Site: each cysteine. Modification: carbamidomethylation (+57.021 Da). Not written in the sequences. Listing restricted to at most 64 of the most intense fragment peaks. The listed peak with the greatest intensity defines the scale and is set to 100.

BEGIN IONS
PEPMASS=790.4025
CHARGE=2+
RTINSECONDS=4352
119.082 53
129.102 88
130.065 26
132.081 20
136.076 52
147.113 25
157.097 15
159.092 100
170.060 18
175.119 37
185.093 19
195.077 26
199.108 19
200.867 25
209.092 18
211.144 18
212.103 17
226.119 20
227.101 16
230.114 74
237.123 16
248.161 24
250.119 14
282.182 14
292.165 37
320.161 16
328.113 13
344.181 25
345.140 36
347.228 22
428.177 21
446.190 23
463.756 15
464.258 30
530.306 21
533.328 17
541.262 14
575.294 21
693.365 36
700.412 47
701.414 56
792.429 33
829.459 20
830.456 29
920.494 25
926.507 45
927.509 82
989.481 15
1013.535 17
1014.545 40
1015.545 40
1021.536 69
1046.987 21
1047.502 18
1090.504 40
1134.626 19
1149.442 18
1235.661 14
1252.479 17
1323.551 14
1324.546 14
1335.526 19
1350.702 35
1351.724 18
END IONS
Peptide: TQDTLTQVCSVVTK
How sure: 99%
Alternatives: none found
Modifications: only the fixed ones | Monoisotopic mass: 1578.7923 Da | Matched intensity: 32% | Backbone bonds with an ion: 11 of 13 | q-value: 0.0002 | Source protein: N-acetylneuraminate lyase (GEV33_004744, A0A8J6LFD9) | Position in protein: 241-254 | Neutral mass: 1578.790 Da | Order not shown by the fragments: T1-Q2, S10-V11
Peak assignments: 129.102 (y1-18); 147.113 (y1); 212.103 (b2-18); 230.114 (b2); 248.161 (y2); 328.113 (b3-17); 345.140 (b3); 347.228 (y3); 428.177 (b4-18); 446.190 (b4); 533.328 (y5); 541.262 (b5-18); 693.365 (y6); 792.429 (y7); 920.494 (y8); 1021.536 (y9); 1134.626 (y10); 1235.661 (y11); 1350.702 (y12)

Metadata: Biological source: Tenebrio molitor. Conditions of this sample: material: ovary; time: 1 days post-eclosion. For digestion, trypsin was used. Spectra were acquired by HCD fragmentation; the instrument was Q Exactive HF.